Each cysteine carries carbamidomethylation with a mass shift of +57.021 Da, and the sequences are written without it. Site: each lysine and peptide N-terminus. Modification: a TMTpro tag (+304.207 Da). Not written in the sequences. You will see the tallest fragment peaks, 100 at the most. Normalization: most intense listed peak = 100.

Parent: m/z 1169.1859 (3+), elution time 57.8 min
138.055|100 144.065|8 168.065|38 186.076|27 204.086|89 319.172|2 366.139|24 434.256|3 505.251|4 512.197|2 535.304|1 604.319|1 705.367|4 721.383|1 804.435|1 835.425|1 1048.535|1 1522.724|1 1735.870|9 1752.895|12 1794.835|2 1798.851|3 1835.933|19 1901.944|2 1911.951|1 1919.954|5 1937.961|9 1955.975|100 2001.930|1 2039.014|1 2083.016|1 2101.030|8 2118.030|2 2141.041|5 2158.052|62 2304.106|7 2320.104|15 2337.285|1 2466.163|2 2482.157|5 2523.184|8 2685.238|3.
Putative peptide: ETWNNVTVWGSR carrying about 1753 Da of N-glycan of unsettled composition - 90%
Annotated peaks:
138.055 oxonium HexNAc fragment
144.065 oxonium HexNAc fragment
168.065 oxonium HexNAc-2H2O
186.076 oxonium HexNAc-H2O
204.086 oxonium HexNAc
319.172 y3
366.139 oxonium HexHexNAc
434.256 b1
505.251 y4
512.197 oxonium HexHexNAcFuc
535.304 b2
604.319 y5
705.367 y6
721.383 b3
804.435 y7
835.425 b4
1048.535 b6
1752.895 Y0
1955.975 Y1

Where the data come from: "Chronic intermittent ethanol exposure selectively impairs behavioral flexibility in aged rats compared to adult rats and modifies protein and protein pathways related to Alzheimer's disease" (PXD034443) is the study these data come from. Species: Rattus norvegicus. Sample details: material: hippocampus; time: aged (70 weeks old at start); tmt mix: ethanol gavage and water gavage rats; fraction: 24. Proteolysis was carried out with trypsin. What were the spectra measured on? Q Exactive HF.